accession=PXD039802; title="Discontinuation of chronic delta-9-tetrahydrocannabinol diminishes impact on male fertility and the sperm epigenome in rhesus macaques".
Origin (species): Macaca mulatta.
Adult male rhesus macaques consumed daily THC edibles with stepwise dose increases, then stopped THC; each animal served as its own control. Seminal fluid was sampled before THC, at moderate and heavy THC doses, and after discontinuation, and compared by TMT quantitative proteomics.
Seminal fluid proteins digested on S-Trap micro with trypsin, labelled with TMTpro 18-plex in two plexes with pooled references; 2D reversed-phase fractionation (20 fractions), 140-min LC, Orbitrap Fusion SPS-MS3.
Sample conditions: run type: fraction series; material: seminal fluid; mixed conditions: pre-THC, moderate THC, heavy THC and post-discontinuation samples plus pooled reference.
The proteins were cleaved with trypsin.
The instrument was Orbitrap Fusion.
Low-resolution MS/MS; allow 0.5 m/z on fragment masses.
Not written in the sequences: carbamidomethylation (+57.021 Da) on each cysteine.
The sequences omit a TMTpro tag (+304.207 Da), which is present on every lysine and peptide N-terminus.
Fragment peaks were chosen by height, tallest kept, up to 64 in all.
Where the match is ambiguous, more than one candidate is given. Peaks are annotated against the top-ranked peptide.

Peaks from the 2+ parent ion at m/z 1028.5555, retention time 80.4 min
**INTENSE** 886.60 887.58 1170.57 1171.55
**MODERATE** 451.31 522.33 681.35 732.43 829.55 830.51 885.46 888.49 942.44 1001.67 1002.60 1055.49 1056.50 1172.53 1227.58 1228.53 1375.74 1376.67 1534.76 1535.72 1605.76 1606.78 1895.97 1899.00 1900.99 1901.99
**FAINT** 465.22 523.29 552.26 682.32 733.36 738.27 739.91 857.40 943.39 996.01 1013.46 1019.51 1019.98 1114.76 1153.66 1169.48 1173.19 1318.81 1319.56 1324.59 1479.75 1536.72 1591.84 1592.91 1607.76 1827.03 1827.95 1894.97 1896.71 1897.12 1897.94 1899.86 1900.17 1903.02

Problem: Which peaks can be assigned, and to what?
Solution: y1 +K (451.31); y2 +A (522.33); y4 +PI (732.43); y5 +P (829.55); y6 +G (886.60); y7 +D (1001.67); y8 +I (1114.76); y10 +FG (1318.81); y11 +G (1375.74); y13 +SE (1591.84); b1 +C (465.22); b2 +S (552.26); b3 +E (681.35); b4 +G (738.27); b5 +F (885.46); b6 +G (942.44); b7 +I (1055.49); b8 +D (1170.57); b9 +G (1227.58); b10 +P (1324.59); b12 +PI (1534.76); b13 +A (1605.76); y9-H2O (1153.66); a5 (857.40); prec-H2O^2 (1019.51); y2 iso1 (523.29); b3 iso1 (682.32); y4 iso1 (733.36); y5 iso1 (830.51); y6 iso1 (887.58); b6 iso1 (943.39); y7 iso1 (1002.60); b7 iso1 (1056.50); b8 iso1 (1171.55); b9 iso1 (1228.53); y11 iso1 (1376.67); b12 iso1 (1535.72); b13 iso1 (1606.78)

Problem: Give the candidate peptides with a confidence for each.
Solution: CSEGFGIDGPPIAK (very strong, 99%)

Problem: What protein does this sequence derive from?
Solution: Complement factor H (CFH, H9H3P6), residues 959 to 972; it is shared, with other genes numbering 1.

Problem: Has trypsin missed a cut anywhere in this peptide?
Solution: None were missed.

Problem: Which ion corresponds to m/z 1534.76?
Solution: The ion observed at m/z 1534.76 is b12. It represents the first 12 residues (CSEGFGIDGPPI), charge 1+.

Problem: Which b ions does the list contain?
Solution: b1, b2, b3, b4, b5, b6, b7, b8, b9, b10, b12 and b13.